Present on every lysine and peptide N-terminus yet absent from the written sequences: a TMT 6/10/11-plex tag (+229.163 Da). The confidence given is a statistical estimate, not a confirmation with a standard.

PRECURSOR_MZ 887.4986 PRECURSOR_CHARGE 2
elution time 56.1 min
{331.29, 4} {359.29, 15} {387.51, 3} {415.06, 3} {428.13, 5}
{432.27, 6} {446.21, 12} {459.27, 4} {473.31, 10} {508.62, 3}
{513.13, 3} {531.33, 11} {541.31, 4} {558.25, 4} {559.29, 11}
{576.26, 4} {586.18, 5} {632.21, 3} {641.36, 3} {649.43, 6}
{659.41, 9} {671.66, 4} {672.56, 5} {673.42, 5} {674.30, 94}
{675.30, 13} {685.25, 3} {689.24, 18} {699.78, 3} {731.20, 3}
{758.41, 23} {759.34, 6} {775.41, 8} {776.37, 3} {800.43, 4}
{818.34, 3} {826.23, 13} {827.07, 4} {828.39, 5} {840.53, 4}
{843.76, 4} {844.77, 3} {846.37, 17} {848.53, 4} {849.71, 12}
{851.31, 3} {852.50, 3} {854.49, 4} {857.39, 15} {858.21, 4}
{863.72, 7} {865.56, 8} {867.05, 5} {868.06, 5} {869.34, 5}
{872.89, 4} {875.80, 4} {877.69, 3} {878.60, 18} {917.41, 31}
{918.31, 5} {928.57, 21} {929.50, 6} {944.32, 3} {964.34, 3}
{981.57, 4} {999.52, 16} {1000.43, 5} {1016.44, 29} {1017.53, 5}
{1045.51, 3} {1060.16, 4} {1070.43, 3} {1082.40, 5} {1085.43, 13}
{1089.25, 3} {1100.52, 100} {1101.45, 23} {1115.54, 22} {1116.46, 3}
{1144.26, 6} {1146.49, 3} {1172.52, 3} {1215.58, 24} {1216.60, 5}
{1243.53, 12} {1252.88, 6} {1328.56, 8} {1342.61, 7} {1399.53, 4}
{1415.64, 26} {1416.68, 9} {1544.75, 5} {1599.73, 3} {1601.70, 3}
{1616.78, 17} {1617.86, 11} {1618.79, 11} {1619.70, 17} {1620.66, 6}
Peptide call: ESLDTAAVVQVGISR
Est. probability: 99%
Mods: only the fixed ones | Molecular formula: C73[13C]4H133N20[15N]O26 | Precursor mass error: -0.5 ppm | Intensity explained: 67% | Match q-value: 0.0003 | Protein: E3 ubiquitin-protein ligase RBBP6 (RBBP6, Q7Z6E9) | Organism: Homo sapiens | Measured neutral mass: 1772.983 Da
Peak assignments: 1100.52 y11, 674.30 b4, 917.41 b7, 1016.44 b8, 1415.64 y14, 1215.58 y12, 1101.45 y11 M+1, 758.41 y7, 1115.54 b9, 928.57 y9, 878.60 prec-18(2+), 846.37 b6, 999.52 y10, 857.39 y8, 359.29 b1, 675.30 b4 M+1, 1243.53 b10, 446.21 b2, 531.33 y5 or a3, 559.29 b3, 1416.68 y14 M+1, 659.41 y6, 1328.56 y13, 775.41 b5, 1342.61 b11, 759.34 y7 M+1, 929.50 y9 M+1, 432.27 y4, 1216.60 y12 M+1, 1017.53 b8 M+1, 828.39 b6-18, 1000.43 y10 M+1, 428.13 b2-18, 918.31 b7 M+1, 858.21 y8 M+1, 541.31 b3-18, 981.57 y10-18, 1116.46 b9 M+1, 818.34 a6, 1599.73 b14, 641.36 y6-18, 776.37 b5 M+1

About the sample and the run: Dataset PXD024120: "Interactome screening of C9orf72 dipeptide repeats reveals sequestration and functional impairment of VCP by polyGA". Sample organism: Homo sapiens. Recorded for this sample: strain: HEK293T; material: cells; extract: streptavidin pull-down of biotinylated proteins; mixed conditions: BioID2 alone, BioID2-polyGP, -polyGA, -polyPA, -polyGR, -polyPR, pools. Enzyme: trypsin. Measured on Orbitrap Fusion Lumos (CID). MS2 resolution: low (0.5 m/z tolerance).